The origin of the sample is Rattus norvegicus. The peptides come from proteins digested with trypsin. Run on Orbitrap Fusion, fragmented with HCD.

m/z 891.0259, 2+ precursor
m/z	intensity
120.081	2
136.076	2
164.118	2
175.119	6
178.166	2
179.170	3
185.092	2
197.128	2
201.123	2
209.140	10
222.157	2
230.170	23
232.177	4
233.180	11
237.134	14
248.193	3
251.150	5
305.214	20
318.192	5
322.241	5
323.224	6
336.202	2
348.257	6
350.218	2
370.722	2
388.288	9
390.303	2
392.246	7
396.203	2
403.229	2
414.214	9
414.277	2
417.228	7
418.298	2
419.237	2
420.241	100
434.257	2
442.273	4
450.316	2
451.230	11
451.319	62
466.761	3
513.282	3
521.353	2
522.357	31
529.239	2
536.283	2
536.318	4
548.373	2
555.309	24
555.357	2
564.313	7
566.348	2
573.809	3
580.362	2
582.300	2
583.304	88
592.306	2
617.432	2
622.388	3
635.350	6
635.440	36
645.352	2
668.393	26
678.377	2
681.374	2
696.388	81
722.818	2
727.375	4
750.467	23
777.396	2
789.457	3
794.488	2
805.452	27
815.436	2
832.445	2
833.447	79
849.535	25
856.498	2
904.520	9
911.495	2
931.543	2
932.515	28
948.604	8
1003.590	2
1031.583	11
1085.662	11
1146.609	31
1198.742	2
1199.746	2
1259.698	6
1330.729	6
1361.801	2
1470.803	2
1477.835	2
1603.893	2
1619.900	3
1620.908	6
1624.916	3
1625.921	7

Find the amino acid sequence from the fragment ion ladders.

A neutral mass of 1780.037 Da follows from the precursor at m/z 891.0259 with charge 2+.

y series, read from the C-terminus, beginning at water plus a proton (19.018):
y1 451.319: +432.301 = K(+304.21)
y2 522.357: +71.038 = A
y3 635.440: +113.083 = L/I
y4 750.467: +115.027 = D
y5 849.535: +99.068 = V
y6 948.604: +99.069 = V
y7 1085.662: +137.058 = H
y8 1198.742: +113.080 = L/I
y9 1361.801: +163.059 = Y
Subtract the last y ion from the whole peptide (MH+): 419.24 = D with the terminal +304.21

b series, read from the N-terminus, beginning at a proton (1.007):
b1 420.241: +419.234 = D with the terminal +304.21
b2 583.304: +163.063 = Y
b3 696.388: +113.084 = L/I
b4 833.447: +137.059 = H
b5 932.515: +99.068 = V
b6 1031.583: +99.068 = V
b7 1146.609: +115.026 = D
b8 1259.698: +113.089 = L/I
b9 1330.729: +71.031 = A
Final b -> MH+ less water: 432.30 = K(+304.21)

The peptide comes out as (+304.21)-DYIHVVDLAK(+304.21), calculated mass 1780.038 Da. Telling L from I takes more than these masses.

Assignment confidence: secure, 99%
Labelled peaks:
ion	m/z
y1 +K(+304.21)	451.32
y2 +A	522.36
y3 +L	635.44
y4 +D	750.47
y5 +V	849.54
y6 +V	948.60
y7 +H	1085.66
y8 +I	1198.74
y9 +Y	1361.80
b1 +(+304.21)-D	420.24
b2 +Y	583.30
b3 +I	696.39
b4 +H	833.45
b5 +V	932.52
b5++	466.76
b6 +V	1031.58
b7 +D	1146.61
b7++	573.81
b8 +L	1259.70
b9 +A	1330.73
y3-H2O	617.43
b3-H2O	678.38
b4-H2O	815.44
a1	392.25
a2	555.31
a3	668.39
a4	805.45
a5	904.52
a6	1003.59
int(HV-CO)	209.14
int(HV)	237.13
int(IH)	251.15
int(HVV)	336.20
int(IHV)	350.22
int(YIH)	414.21
int(HVVD)	451.23
int(YIHV)	513.28
Y immonium	136.08
cleaved tag	305.21
y8 isotope	1199.75